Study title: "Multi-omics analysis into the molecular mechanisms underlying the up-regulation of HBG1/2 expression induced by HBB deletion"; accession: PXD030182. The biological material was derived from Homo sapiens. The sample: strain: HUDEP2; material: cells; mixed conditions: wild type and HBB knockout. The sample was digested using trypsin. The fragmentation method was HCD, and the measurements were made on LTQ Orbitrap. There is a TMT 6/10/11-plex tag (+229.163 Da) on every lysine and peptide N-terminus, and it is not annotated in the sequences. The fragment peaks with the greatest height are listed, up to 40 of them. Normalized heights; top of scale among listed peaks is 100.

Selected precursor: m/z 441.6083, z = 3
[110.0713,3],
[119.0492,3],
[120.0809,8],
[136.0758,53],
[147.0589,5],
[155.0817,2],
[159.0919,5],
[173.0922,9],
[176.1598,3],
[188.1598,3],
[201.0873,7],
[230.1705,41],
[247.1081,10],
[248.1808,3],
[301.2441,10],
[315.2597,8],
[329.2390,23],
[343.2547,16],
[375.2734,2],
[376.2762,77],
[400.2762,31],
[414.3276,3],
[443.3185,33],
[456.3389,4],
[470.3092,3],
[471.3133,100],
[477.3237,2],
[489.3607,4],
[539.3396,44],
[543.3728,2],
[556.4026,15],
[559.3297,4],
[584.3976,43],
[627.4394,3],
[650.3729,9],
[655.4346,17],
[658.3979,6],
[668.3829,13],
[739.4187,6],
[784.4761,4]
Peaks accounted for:
m/z 136.0758: imm. Y
m/z 173.0922: internal AE-CO
m/z 201.0873: internal AE
m/z 230.1705: cleaved tag
m/z 315.2597: a1
m/z 343.2547: b1
m/z 376.2762: y1
m/z 400.2762: b2
m/z 443.3185: a3
m/z 471.3133: b3
m/z 539.3396: y2
m/z 556.4026: a4
m/z 584.3976: b4
m/z 627.4394: a5
m/z 650.3729: y3-H2O
m/z 655.4346: b5
m/z 668.3829: y3
m/z 739.4187: y4
m/z 784.4761: b6
Peptide: LGAIAEYK
Confidence in the match: high
Molecular formula: C56[13C]8H105N11[15N]2O16
Share of listed intensity explained: 83%
Backbone bonds with an ion: 7 of 7
Protein's organism: Homo sapiens